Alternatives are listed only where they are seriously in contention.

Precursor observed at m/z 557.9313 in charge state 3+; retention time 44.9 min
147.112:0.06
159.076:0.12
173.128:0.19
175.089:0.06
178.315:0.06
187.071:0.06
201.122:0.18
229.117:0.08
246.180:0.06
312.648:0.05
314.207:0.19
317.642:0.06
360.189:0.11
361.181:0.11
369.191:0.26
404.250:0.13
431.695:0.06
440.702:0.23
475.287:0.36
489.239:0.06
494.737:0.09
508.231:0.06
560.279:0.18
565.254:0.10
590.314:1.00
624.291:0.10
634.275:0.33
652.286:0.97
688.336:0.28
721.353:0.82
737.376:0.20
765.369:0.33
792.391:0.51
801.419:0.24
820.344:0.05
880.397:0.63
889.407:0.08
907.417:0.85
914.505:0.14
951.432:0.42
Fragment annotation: 147.11 = y1 +K; 246.18 = y2 +V; 404.25 = y4 +GT; 475.29 = y5 +A; 590.31 = y6 +D; 721.35 = y7 +M; 361.18 = y7²⁺; 792.39 = y8 +A; 907.42 = y9 +D; 508.23 = b4; 565.25 = b5 +G; 652.29 = b6 +S; 765.37 = b7 +I; 880.40 = b8 +D; 440.70 = b8²⁺; 951.43 = b9 +A; 889.41 = y9-H2O; 634.28 = b6-H2O; 317.64 = b6-H2O²⁺; 431.70 = b8-H2O²⁺; 624.29 = a6; 737.38 = a7; 159.08 = GT internal; 173.13 = SI-CO internal; 187.07 = DA internal; 201.12 = SI internal; 229.12 = ID internal
Interpretation: YRGMGSIDAMDAGTVK - 99%
Mods: none
Elemental formula: C69H114N20O24S2
Precursor mass error: -2.1 ppm
Explained intensity: 82%
Backbone bonds with an ion: 11 of 15
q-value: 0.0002
Precursor neutral mass: 1670.772 Da
Residues whose order the peaks leave open: Y1-M4, G13-T14

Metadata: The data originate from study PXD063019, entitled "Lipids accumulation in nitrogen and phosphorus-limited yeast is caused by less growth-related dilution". The study covers Yarrowia lipolytica and Rhodotorula toruloides. Sample conditions: strain: IFO0880; material: cells; method: label-free data-dependent acquisition, Orbitrap Fusion Lumos. Digestion of the proteins employed trypsin. For these spectra the fragmentation method was HCD.